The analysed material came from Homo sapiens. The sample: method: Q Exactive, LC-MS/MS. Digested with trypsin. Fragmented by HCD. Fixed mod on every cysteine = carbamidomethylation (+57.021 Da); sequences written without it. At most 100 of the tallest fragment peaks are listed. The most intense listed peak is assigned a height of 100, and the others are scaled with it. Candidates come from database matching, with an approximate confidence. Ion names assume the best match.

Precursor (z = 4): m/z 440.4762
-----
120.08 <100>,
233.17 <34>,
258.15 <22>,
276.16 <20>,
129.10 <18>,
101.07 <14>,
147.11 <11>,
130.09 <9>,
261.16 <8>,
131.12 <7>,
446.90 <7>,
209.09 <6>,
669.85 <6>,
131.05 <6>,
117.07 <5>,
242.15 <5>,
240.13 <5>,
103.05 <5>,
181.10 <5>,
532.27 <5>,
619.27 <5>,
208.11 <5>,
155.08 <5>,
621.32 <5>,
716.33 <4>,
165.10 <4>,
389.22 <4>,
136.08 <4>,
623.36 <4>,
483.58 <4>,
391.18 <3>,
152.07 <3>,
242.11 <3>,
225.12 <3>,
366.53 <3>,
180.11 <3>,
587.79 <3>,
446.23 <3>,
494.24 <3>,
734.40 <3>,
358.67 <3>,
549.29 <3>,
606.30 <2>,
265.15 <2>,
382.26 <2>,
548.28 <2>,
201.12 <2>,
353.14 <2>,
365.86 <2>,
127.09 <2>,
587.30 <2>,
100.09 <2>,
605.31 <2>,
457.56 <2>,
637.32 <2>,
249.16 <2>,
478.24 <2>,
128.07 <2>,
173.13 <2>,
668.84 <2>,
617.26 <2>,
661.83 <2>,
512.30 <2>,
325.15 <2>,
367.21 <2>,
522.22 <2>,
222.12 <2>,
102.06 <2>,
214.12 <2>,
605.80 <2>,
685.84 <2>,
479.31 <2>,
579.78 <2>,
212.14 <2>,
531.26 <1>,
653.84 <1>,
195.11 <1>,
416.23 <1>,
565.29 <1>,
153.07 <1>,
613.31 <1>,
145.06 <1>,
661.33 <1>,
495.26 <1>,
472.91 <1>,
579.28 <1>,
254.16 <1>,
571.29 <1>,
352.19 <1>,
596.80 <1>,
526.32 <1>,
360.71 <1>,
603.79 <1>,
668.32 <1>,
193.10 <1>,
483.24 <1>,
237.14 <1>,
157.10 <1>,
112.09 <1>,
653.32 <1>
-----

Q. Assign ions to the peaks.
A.
147.11 y1
276.16 y2
391.18 y3
522.22 y4
619.27 y5
716.33 y6
358.67 y6^2
565.29 y9^2
637.32 y11^2
685.84 y12^2
457.56 y12^3
261.16 b2
389.22 b3
129.10 y1-H2O
130.09 y1-NH3
258.15 y2-H2O
233.17 a2
117.07 internal-GS-CO
127.09 internal-PG-CO
145.06 internal-GS
155.08 internal-PG
195.11 internal-PP
242.11 internal-PGS
242.15 internal-LQ
382.26 internal-RKP
479.31 internal-RKPP
101.07 immonium Q
102.06 immonium E
112.09 immonium R-NH3
120.08 immonium F

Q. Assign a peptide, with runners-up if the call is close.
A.
#1 FLQPGSQ[+0.9840]RKPPMDEK	almost certain, 99%

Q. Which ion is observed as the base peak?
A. That's immonium F at m/z 120.08, in other words the immonium ion of phenylalanine.

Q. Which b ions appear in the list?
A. b2 and b3.

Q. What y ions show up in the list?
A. y1, y2, y3, y4, y5, y6, y9, y11 and y12.